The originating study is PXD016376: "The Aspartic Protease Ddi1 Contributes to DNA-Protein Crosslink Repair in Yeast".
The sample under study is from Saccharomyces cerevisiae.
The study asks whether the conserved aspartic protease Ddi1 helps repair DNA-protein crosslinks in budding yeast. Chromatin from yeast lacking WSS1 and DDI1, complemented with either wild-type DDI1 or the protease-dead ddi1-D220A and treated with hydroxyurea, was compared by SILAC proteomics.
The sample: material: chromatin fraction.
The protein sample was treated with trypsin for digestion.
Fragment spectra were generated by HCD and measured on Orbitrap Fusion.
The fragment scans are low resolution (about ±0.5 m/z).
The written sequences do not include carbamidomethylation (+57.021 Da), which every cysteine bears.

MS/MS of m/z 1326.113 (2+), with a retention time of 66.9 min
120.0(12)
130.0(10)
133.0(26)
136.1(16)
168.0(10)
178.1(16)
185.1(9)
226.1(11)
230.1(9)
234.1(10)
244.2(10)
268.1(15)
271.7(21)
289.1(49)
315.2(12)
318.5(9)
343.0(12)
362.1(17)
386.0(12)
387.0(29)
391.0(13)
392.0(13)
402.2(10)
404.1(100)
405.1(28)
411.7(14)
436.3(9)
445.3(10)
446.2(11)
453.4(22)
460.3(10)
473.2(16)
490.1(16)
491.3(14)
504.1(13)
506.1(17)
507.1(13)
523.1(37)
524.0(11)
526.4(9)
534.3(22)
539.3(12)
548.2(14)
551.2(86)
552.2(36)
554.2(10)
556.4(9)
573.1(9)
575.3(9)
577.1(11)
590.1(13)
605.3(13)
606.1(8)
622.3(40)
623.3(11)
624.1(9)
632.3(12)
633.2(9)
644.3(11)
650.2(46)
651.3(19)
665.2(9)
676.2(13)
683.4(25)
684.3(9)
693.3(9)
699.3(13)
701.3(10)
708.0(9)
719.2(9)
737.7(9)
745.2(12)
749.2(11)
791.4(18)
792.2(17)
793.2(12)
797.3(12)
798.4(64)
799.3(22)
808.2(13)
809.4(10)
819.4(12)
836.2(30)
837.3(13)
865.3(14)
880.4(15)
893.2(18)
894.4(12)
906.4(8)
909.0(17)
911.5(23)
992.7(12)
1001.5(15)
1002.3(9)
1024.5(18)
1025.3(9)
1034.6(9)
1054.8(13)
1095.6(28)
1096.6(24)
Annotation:
268.1 → y2 +IK(+8.01)
453.4 → y4 +GQ
554.2 → y5 +T
683.4 → y6 +E
798.4 → y7 +D
911.5 → y8 +I
1024.5 → y9 +L
1095.6 → y10 +A
289.1 → b2 +CQ
404.1 → b3 +D
551.2 → b4 +F
650.2 → b5 +V
836.2 → b6 +W
893.2 → b7 +G
386.0 → b3-18
387.0 → b3-17
534.3 → b4-17
632.3 → b5-18
819.4 → b6-17
133.0 → a1
523.1 → a4
622.3 → a5
865.3 → a7
120.0 → Imm-F
136.1 → Imm-Y
405.1 → b3 13C
552.2 → b4 13C
651.3 → b5 13C
684.3 → y6 13C
799.3 → y7 13C
837.3 → b6 13C
894.4 → b7 13C
1096.6 → y10 13C
Possible peptides:
1. CQDFVWGPDSNSYALIDETGQIK(+8.01) - 0.99
Mods: a heavy SILAC label on K23
Calculated monoisotopic mass: 2650.2101 Da
Intensity explained: 54%
Bonds covered: 14 of 22
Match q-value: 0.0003
Taxon: Saccharomyces cerevisiae
Neutral mass: 2650.211 Da
Residues whose order the peaks leave open: C1-Q2, P8-Y13, G20-Q21, I22-K23